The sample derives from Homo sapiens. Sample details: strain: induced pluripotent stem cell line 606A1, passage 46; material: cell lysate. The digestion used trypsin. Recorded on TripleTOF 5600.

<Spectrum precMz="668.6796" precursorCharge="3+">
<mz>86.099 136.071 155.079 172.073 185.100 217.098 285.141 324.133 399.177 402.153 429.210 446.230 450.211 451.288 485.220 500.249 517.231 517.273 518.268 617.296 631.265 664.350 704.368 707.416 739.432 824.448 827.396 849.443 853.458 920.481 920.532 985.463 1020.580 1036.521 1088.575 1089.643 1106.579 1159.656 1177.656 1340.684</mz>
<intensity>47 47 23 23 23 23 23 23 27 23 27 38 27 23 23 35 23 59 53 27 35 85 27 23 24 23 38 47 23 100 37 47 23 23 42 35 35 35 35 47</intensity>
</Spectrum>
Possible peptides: {"[-17.0265]-QLLLFHNAVSAYFAGNQK": "90%"}
Modifications: cyclisation to pyroglutamate on the N-terminus
Molecular formula: C94H138N24O25
Calculated monoisotopic mass: 2003.0265 Da
Precursor mass error: -4.7 ppm
Intensity explained: 50%
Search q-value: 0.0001
Observed mass: 2003.017 Da
Order not shown by the fragments: Q1-L4, F5-N7, G15-K18
Marked peaks: 86.099: imm L/I; 429.210: y4-17; 446.230: y4; 451.288: b4; 500.249: y5-17; 517.273: y5; 664.350: y6; 827.396: y7; 849.443: b7; 920.481: b8; 985.463: y9; 1088.575: b10-18; 1106.579: b10; 1177.656: b11; 1340.684: b12